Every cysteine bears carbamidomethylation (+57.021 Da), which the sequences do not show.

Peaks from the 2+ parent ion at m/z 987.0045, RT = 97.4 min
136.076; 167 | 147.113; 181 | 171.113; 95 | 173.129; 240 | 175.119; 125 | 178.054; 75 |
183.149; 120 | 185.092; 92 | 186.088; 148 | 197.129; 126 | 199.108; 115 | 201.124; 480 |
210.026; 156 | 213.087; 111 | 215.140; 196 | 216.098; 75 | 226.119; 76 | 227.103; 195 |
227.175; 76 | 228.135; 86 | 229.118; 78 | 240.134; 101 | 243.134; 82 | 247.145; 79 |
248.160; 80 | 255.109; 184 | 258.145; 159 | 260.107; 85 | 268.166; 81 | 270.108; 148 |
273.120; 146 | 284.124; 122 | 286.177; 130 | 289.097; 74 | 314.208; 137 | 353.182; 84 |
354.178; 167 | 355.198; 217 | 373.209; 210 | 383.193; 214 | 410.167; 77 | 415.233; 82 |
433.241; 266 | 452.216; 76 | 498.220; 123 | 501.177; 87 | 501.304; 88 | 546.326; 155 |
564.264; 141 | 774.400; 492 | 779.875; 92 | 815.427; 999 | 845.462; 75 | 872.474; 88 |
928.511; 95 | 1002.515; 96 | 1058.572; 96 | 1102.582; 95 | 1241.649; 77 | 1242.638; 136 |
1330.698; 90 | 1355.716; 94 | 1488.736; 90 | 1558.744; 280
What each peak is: y1 +K 147.11 | y3 +PE 373.21 | y4 +K 501.30 | y7 +LEE 872.47 | y9 +SV 1058.57 | y14 1558.74 | y14^2 779.88 | b2 +SL 201.12 | b3 +L 314.21 | y2-18 258.15 | y3-18 355.20 | a2 173.13 | internal-GAS 216.10 | internal-CGA 289.10 | internal-PDCGA 501.18
Best candidate: SLLTPDCGASVLEEKPEK (confidence 90%)
Formula: C84H141N21O31S
Calculated monoisotopic mass: 1971.9823 Da
Cleavages seen: 8 of 17
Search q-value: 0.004
Neutral mass: 1971.994 Da

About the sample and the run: The digestion used trypsin. Instrument: Q Exactive; fragmentation: HCD.